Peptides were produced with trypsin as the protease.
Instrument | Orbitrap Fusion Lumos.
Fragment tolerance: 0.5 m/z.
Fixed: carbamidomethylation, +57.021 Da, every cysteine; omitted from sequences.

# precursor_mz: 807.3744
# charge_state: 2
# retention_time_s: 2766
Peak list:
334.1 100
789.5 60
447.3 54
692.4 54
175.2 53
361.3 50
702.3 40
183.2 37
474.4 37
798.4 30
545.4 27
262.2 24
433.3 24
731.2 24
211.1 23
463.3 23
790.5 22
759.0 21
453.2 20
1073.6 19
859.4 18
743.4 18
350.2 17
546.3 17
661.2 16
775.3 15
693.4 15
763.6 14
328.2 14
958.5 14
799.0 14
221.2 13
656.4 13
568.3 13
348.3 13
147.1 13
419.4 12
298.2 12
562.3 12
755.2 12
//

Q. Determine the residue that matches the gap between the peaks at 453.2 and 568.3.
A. A gap of 115.1 fits aspartate (D), residue mass 115.0.

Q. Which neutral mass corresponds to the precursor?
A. The calculation (m/z − 1.00728) × 2 returns 1612.734 Da.

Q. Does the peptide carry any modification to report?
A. No.

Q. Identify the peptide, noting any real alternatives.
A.
1) PLSNEDVKYDYDR - 99%

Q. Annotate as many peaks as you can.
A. y1 at 175.2 | a2 at 183.2 | b2 at 211.1 | b3 at 298.2 | y3 at 453.2 | y4 at 568.3 | b6 at 656.4 | y11++ at 702.3 | y5 at 731.2 | b7 at 755.2 | y12++ at 759.0 | p-H2O++ at 798.4 | y6 at 859.4 | y7 at 958.5 | y8 at 1073.6